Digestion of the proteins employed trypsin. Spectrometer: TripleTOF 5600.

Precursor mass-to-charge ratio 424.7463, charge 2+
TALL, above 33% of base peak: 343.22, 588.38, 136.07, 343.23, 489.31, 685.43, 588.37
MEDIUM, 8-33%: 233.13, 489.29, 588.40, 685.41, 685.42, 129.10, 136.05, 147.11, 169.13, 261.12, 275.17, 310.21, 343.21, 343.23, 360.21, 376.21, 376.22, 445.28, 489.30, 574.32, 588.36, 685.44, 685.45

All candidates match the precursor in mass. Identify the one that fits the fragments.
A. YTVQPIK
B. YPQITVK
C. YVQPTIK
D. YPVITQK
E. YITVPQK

(D)

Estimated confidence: 98%
Fragment annotation: a2 (233.13), b2 (261.12), y2 (275.17), y6(2+) (343.22), y3 (376.22), y4 (489.30), b5 (574.32), y5 (588.37), y6 (685.43)